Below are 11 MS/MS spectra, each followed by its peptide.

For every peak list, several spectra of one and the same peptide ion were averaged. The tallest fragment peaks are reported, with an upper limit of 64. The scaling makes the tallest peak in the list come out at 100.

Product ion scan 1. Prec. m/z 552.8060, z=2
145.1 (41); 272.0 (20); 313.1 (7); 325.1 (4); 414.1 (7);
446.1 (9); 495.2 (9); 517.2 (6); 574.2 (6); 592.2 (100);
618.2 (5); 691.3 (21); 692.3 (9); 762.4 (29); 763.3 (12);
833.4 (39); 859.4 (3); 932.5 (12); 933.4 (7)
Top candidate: TAVAAVPYGGAK (firm, 99%)
Modified residues: none; Calculated monoisotopic mass: 1103.5975 Da; Stretches of unproven order: T1-A2, Y8-K12
Assigned peaks:
- y5, 495.2
- y6, 592.2
- y7, 691.3
- y8, 762.4
- y9, 833.4
- y10, 932.5
- b3, 272.0
- b5, 414.1
- y6-H2O, 574.2
- b4-H2O, 325.1
- a2, 145.1
- a10, 859.4
- y7 isotope, 692.3
- y8 isotope, 763.3
- y10 isotope, 933.4

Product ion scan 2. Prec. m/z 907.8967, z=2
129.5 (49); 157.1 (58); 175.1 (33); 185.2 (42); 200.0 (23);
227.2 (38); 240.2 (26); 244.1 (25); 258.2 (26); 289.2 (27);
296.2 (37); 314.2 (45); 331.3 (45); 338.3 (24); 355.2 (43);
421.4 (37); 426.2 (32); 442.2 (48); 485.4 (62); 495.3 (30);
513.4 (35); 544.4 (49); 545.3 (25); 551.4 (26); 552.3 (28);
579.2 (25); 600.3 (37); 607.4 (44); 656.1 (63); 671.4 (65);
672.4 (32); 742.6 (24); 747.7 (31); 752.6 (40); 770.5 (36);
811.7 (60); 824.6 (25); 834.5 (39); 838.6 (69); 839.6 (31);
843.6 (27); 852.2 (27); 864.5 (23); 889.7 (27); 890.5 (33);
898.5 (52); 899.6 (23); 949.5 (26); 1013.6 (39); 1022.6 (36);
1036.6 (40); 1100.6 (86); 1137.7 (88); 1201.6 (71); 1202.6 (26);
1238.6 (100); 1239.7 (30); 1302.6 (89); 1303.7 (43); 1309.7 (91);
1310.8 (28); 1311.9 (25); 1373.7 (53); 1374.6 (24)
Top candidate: SPEQATTSDQVADM(+15.99)YR (firm, 99%)
Modified residues: oxidation on M14; Calculated monoisotopic mass: 1813.7789 Da; Stretches of unproven order: none
Assigned peaks:
- y1, 175.1
- y2, 338.3
- y3, 485.4
- y4, 600.3
- y5, 671.4
- y6, 770.5
- y7, 898.5
- y8, 1013.6
- y9, 1100.6
- y10, 1201.6
- y11, 1302.6
- y12, 1373.7
- y15 2+, 864.5
- b2, 185.2
- b3, 314.2
- b4, 442.2
- b5, 513.4
- y13-H2O 2+, 742.6
- b3-H2O, 296.2
- b5-H2O, 495.3
- y5 isotope, 672.4
- y7 isotope, 899.6
- y10 isotope, 1202.6
- y11 isotope, 1303.7
- y12 isotope, 1374.6

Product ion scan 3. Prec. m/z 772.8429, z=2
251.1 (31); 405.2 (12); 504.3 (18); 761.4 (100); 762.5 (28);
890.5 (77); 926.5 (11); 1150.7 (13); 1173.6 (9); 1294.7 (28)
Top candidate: SYGSM(+15.99)LEGEADELK (good, 90%)
Modified residues: oxidation on M5; Calculated monoisotopic mass: 1543.6712 Da; Stretches of unproven order: S1-Y2, G3-S4, M5-L6, G8-A10, D11-K14
Assigned peaks:
- y4, 504.3
- y7, 761.4
- y8, 890.5
- y10, 1150.7
- y12, 1294.7
- b2, 251.1
- y7 isotope, 762.5

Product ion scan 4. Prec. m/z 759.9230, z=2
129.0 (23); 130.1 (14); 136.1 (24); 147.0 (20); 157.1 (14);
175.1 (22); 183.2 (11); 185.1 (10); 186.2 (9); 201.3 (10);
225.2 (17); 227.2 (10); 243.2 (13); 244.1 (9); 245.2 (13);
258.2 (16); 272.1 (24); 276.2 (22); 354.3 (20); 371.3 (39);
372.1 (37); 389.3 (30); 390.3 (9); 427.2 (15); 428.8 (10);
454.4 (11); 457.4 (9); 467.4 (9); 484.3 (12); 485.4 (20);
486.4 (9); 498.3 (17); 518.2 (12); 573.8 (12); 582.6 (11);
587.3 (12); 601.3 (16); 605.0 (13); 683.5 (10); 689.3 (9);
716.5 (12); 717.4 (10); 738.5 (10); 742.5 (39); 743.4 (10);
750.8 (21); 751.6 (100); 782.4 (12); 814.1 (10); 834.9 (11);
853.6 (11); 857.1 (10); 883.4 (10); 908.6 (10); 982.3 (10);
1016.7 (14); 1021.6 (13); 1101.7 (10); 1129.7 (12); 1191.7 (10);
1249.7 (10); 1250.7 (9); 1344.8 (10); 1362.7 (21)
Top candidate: RIVELGNAYIQSR (firm, 99%)
Modified residues: none; Calculated monoisotopic mass: 1517.8314 Da; Stretches of unproven order: V3-E4, G6-N7, Q11-S12
Assigned peaks:
- y1, 175.1
- y8, 908.6
- y9, 1021.6
- y11, 1249.7
- y12, 1362.7
- b4, 498.3
- b7, 782.4
- b8, 853.6
- b9, 1016.7
- b10, 1129.7
- b12, 1344.8
- y1-H2O, 157.1
- y2-NH3, 245.2
- a1, 129.0
- precursor-H2O 2+, 750.8
- imm Y, 136.1
- y11 isotope, 1250.7

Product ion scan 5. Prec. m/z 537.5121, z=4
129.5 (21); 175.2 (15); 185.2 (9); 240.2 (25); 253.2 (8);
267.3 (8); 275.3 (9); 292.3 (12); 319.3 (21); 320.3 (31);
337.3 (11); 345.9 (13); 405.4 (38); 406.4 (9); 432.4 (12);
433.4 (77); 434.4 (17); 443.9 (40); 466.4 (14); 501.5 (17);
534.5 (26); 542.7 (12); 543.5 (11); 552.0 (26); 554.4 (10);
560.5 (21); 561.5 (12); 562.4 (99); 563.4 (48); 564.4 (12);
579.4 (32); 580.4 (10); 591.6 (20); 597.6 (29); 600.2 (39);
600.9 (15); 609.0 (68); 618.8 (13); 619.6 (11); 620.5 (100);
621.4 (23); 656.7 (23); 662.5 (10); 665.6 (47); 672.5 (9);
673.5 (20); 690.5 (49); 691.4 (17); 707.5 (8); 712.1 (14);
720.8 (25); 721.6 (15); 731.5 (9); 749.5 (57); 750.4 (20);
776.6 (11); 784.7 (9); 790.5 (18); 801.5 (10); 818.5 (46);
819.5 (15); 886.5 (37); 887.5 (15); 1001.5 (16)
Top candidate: RYIEQQLNTDHEGPFGSR (firm, 99%)
Modified residues: none; Calculated monoisotopic mass: 2146.0192 Da; Stretches of unproven order: R1-Y2, G16-S17
Assigned peaks:
- y1, 175.2
- y3, 319.3
- y4, 466.4
- y5, 563.4
- y6, 620.5
- y7, 749.5
- y8, 886.5
- y9, 1001.5
- y9 2+, 501.5
- y10 2+, 552.0
- y11 2+, 609.0
- y12 2+, 665.6
- b2, 320.3
- b3, 433.4
- b4, 562.4
- b5, 690.5
- b5 2+, 345.9
- b6, 818.5
- y7-H2O, 731.5
- b5-H2O, 672.5
- b6-NH3, 801.5
- a2, 292.3
- a3, 405.4
- a5, 662.5
- a6, 790.5
- y8 2+ or y12 3+, 443.9
- b3 isotope, 434.4
- y5 isotope, 564.4
- y6 isotope, 621.4
- b5 isotope, 691.4
- y7 isotope, 750.4
- b6 isotope, 819.5
- y8 isotope, 887.5

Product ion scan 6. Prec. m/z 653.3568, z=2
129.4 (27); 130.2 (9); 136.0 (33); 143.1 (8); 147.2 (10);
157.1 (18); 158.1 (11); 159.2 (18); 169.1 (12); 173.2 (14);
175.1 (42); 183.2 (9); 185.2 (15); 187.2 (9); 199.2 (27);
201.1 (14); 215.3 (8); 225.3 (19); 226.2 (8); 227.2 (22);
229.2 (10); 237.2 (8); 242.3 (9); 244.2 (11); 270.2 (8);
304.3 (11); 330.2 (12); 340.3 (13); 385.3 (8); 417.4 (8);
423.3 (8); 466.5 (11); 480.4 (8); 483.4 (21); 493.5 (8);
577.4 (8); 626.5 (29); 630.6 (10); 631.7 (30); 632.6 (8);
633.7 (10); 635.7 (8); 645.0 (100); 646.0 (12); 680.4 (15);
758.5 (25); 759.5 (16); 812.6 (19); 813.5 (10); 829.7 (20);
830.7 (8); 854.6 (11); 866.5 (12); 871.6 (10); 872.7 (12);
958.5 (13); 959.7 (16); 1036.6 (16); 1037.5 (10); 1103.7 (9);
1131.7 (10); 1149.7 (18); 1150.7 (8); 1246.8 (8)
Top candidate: RLAVGEWFTAR (firm, 99%)
Modified residues: none; Calculated monoisotopic mass: 1304.6990 Da; Stretches of unproven order: G5-E6, T9-A10
Assigned peaks:
- y1, 175.1
- y5, 680.4
- y7, 866.5
- y8 2+, 483.4
- y9, 1036.6
- y10, 1149.7
- b2, 270.2
- b6, 626.5
- b7, 812.6
- b8, 959.7
- b10, 1131.7
- y3-NH3, 330.2
- b4-NH3, 423.3
- b5-NH3, 480.4
- a2, 242.3
- a10, 1103.7
- imm W, 159.2
- b7 isotope, 813.5
- y9 isotope, 1037.5
- y10 isotope, 1150.7

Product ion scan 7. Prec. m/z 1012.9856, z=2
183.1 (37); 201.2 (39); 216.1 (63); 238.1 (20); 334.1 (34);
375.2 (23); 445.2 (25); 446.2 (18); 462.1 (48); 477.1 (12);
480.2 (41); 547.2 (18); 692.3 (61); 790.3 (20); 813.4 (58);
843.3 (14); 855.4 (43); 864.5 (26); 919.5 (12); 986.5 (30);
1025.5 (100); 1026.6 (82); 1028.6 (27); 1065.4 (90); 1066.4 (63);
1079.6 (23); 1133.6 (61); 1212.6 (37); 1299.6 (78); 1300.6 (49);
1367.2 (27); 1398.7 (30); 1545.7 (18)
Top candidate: TYSQFVSFPIYTWEEK (good, 90%)
Modified residues: none; Calculated monoisotopic mass: 2023.9567 Da; Stretches of unproven order: T1-Q4, P9-I10, T12-K16
Assigned peaks:
- y5, 692.3
- y6, 855.4
- y8, 1065.4
- y9, 1212.6
- y10, 1299.6
- y11, 1398.7
- y12, 1545.7
- b4, 480.2
- b7, 813.4
- b3-H2O, 334.1
- b4-H2O, 462.1
- y8 isotope, 1066.4
- y10 isotope, 1300.6

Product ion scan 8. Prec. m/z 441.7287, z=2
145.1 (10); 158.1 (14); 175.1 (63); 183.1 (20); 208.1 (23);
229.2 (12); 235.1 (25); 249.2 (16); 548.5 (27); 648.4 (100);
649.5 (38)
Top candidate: SFTC(+57.02)IVR (good, 90%)
Modified residues: carbamidomethylation on C4; Calculated monoisotopic mass: 881.4429 Da; Stretches of unproven order: S1-F2, T3-V6
Assigned peaks:
- y1, 175.1
- y5, 648.4
- b2, 235.1
- y1-NH3, 158.1
- y5 isotope, 649.5

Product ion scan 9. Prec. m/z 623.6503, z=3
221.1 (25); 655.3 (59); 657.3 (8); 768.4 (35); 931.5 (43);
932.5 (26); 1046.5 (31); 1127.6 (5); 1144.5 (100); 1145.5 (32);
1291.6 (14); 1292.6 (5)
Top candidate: TAGFTTFPDYLVLHMR (good, 90%)
Modified residues: none; Calculated monoisotopic mass: 1867.9291 Da; Stretches of unproven order: T1-P8, L13-R16
Assigned peaks:
- y5, 655.3
- y6, 768.4
- y7, 931.5
- y8, 1046.5
- b12 2+, 657.3
- y7 isotope, 932.5

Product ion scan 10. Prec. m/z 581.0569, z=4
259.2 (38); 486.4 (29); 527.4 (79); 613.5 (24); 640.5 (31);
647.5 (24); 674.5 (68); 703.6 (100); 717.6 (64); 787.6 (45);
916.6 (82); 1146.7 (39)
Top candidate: RKLEFLEMQEELIKEEEK (good, 90%)
Modified residues: none; Calculated monoisotopic mass: 2320.1984 Da; Stretches of unproven order: R1-E4, M8-Q9, L12-K18
Assigned peaks:
- y9, 1146.7
- y11 2+, 703.6
- b4, 527.4
- b5, 674.5
- b6, 787.6
- b7, 916.6
- b11 2+, 717.6
- y2-NH3, 259.2

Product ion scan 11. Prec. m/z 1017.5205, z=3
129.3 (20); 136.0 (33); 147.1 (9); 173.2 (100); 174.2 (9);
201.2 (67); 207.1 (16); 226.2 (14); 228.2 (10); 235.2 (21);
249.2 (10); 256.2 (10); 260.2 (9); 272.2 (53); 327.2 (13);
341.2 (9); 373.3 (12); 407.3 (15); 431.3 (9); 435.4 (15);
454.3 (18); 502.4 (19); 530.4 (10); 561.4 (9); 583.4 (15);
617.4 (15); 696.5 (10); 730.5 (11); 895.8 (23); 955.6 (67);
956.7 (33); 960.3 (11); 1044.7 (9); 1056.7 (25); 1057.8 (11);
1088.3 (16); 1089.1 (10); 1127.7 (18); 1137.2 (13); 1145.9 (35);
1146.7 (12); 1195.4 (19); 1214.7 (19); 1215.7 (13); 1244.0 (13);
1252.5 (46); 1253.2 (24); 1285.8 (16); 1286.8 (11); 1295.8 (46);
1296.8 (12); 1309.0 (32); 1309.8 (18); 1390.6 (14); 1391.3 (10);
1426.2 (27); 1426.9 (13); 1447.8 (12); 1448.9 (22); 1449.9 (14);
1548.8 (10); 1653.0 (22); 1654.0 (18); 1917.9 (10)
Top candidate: TVAYLNVDSAVAGHGFYASATPQLDELLK (firm, 99%)
Modified residues: none; Calculated monoisotopic mass: 3049.5397 Da; Stretches of unproven order: T1-V2, D8-S9, A10-V11, A12-G13, G15-F16, P22-Q23
Assigned peaks:
- y1, 147.1
- y2, 260.2
- y3, 373.3
- y4, 502.4
- y5, 617.4
- y6, 730.5
- y8, 955.6
- y9, 1056.7
- y10, 1127.7
- y11, 1214.7
- y12, 1285.8
- y13, 1448.9
- y15, 1653.0
- y16 2+, 895.8
- y18, 1917.9
- y20 2+, 1044.7
- y22 2+, 1145.9
- y23 2+, 1195.4
- y24 2+, 1252.5
- y25 2+, 1309.0
- y26 2+, 1390.6
- y27 2+, 1426.2
- b2, 201.2
- b3, 272.2
- b4, 435.4
- y1-H2O, 129.3
- b5-H2O, 530.4
- a2, 173.2
- a4, 407.3
- y21 2+ or b22-H2O 2+, 1088.3
- imm Y, 136.0
- y8 isotope, 956.7
- y9 isotope, 1057.8
- y11 isotope, 1215.7
- y12 isotope, 1286.8
- y13 isotope, 1449.9
- y15 isotope, 1654.0

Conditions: Sample source (organism): Zea mays. Fragmentation method: HCD. Fragments were measured at unit resolution, so match them within 0.5 m/z.